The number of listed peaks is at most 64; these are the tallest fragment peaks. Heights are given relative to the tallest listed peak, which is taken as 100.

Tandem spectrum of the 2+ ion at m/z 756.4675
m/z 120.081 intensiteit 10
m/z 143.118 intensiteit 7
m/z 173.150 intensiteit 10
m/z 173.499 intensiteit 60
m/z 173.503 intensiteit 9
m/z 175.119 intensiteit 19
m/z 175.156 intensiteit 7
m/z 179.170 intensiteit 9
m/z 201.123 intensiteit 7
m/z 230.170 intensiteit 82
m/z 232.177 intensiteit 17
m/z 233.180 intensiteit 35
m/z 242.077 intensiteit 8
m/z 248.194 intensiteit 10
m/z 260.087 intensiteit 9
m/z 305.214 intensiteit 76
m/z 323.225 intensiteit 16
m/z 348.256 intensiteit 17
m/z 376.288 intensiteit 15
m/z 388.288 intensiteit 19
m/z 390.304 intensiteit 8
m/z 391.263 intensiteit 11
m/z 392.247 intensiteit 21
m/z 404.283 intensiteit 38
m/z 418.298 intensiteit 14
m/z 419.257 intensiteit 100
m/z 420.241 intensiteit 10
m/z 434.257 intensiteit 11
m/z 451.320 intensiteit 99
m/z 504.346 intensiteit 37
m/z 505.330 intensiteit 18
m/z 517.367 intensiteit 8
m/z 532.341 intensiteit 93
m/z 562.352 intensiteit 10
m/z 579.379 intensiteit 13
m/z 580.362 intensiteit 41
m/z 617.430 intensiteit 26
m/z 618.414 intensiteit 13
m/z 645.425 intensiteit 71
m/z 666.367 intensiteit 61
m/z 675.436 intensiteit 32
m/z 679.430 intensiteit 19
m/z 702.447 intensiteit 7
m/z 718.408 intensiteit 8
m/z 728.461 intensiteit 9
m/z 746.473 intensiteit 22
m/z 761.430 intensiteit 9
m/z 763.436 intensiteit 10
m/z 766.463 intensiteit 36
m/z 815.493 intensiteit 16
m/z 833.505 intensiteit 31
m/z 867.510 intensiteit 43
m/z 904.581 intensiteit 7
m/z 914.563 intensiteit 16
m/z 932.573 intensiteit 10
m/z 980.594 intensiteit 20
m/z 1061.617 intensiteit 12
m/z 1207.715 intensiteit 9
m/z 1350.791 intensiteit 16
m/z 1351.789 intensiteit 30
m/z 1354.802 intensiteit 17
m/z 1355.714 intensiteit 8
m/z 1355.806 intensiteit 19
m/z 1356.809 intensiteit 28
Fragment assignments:
mz,ion
451.320,y1
580.362,y2
679.430,y3
766.463,y4
867.510,y5
434.257,y5++
980.594,y6
419.257,b1
532.341,b2
645.425,b3
746.473,b4
833.505,b5
932.573,b6
1061.617,b7
562.352,y2-H2O
728.461,b4-H2O
815.493,b5-H2O
914.563,b6-H2O
391.263,a1
504.346,a2
617.430,a3
904.581,a6
305.214,intact tag
Best hit: (+304.21)-NLITSVEK(+304.21) (99%)
Mods: a TMTpro tag on the N-terminus and a TMTpro tag on K8
Elemental formula: C55[13C]14H120N12[15N]4O20
Theoretical neutral mass: 1510.9216 Da
Error: -0.8 ppm
Protein's organism: Rattus norvegicus
Measured neutral mass: 1510.920 Da
Residues whose order the peaks leave open: none

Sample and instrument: The material is from Rattus norvegicus. Conditions of this sample: material: whole brain. The sample was digested using trypsin. Precursors were fragmented using HCD; instrument: Orbitrap Fusion.